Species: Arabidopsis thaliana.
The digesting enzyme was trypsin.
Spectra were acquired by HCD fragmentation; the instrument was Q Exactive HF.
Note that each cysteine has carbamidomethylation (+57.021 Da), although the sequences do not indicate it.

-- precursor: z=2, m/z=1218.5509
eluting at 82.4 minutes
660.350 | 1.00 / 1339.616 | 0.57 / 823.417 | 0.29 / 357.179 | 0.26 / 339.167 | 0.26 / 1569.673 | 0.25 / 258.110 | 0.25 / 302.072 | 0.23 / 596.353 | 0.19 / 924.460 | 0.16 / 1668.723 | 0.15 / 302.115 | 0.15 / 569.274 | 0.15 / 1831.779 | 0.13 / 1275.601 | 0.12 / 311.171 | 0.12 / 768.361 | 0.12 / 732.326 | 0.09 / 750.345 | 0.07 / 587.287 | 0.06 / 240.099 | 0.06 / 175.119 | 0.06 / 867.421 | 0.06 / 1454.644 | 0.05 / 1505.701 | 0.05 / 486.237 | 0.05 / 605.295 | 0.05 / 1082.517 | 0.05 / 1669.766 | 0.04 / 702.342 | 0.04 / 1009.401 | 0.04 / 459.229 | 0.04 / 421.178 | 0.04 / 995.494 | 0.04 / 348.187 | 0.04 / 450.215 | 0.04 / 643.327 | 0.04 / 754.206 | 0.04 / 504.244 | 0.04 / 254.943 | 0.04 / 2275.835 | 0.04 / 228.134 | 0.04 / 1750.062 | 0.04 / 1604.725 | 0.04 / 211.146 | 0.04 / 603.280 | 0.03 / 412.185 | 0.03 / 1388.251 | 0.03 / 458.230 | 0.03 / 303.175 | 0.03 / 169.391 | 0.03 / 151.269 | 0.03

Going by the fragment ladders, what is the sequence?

Given a precursor m/z of 1218.5509 and a charge of 2+, the neutral mass equals 2435.087 Da.

With water plus a proton (19.018) as the starting point, the y ladder from the C-terminus reads:
y1 175.119: +156.101 = R
y2 303.175: +128.056 = Q
y3 450.215: +147.040 = M(+15.99)
y5 660.350: +210.135 = a mass that would fit L/I + P
y6 823.417: +163.067 = Y
y7 924.460: +101.043 = T
y8 995.494: +71.034 = A
y9 1082.517: +87.023 = S
y11 1339.616: +257.099 = a mass that would fit A + W, or C(+57.02) + P, or E + Q
y12 1454.644: +115.028 = D
y13 1569.673: +115.029 = D
y14 1668.723: +99.050 = V
y15 1831.779: +163.056 = Y
From the end of the y ladder to the whole peptide (MH+): 604.32 = residues not identified by this step

b series, N-terminal residue first, counted from a proton (1.007):
b2 258.110: +257.103 = a mass that would fit A + W, or C(+57.02) + P, or E + Q
b3 357.179: +99.069 = V
b4 504.244: +147.065 = F
b5 605.295: +101.051 = T
b6 768.361: +163.066 = Y
b7 867.421: +99.060 = V

Result: <257.103>VFTYVDD<257.099>SATY<210.135>M[+15.9949]QR, incomplete where a mass is shown.

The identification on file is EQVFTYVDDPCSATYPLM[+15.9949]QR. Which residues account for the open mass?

257.103 Da is EQ, whose residues add up to 257.101.
257.099 Da is PC[+57.0215], whose residues add up to 257.083.
210.135 Da is PL, whose residues add up to 210.137.
Its calculated mass is 2435.077 Da, and the precursor gives 2435.087.

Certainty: 0.99
Marked peaks:
175.119  y1
303.175  y2
450.215  y3
660.350  y5
823.417  y6
924.460  y7
995.494  y8
1082.517  y9
1339.616  y11
1454.644  y12
1569.673  y13
1668.723  y14
1831.779  y15
258.110  b2
357.179  b3
504.244  b4
605.295  b5
768.361  b6
867.421  b7
596.353  y5-CH4SO
643.327  y5-NH3
240.099  b2-H2O
339.167  b3-H2O
486.237  b4-H2O
587.287  b5-H2O
750.345  b6-H2O
211.146  int PL
228.134  int QV
412.185  int FTY